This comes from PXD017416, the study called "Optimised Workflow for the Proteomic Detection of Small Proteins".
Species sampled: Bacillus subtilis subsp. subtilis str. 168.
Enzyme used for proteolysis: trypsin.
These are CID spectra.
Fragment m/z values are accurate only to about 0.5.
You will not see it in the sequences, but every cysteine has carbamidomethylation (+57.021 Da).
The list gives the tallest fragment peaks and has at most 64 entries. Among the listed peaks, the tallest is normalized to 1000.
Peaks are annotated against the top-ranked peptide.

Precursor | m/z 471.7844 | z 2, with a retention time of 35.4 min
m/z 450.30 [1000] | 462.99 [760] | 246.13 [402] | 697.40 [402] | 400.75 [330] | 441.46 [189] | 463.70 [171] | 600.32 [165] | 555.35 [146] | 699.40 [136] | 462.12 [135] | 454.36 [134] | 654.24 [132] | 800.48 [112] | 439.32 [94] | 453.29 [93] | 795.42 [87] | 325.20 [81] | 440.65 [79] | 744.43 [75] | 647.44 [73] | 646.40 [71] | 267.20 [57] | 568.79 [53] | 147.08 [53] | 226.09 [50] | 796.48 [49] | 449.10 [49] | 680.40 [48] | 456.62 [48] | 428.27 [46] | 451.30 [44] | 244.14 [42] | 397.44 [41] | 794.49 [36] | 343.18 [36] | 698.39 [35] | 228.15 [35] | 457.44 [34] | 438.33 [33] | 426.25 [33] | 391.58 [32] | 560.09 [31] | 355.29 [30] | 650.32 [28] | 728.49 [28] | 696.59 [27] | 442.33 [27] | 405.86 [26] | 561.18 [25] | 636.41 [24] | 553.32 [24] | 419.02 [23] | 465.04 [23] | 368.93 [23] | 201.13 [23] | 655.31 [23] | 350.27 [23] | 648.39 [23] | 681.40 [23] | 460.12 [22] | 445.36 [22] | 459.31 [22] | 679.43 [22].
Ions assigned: 147.08 (y1); 246.13 (y2); 600.32 (y5); 699.40 (y6); 800.48 (y7); 400.75 (y7++); 244.14 (b2); 343.18 (b3); 697.40 (b6); 226.09 (b2-H2O); 325.20 (b3-H2O); 453.29 (b4-H2O); 679.43 (b6-H2O); 680.40 (b6-NH3); 454.36 (b4-NH3 or y4-H2O); 462.99 (precursor-H2O++); 463.70 (precursor-NH3++); 698.39 (b6 M+1)
Hits:
* [+43.0058]-VTVKPEVK 90%
Modifications: carbamylation on the N-terminus | Precursor mass error: -0.4 ppm | Backbone bonds with an ion: 5 of 7 | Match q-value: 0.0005 | Protein: Trigger factor (tig, P80698) | Residues: 110-117 | Organism: Bacillus subtilis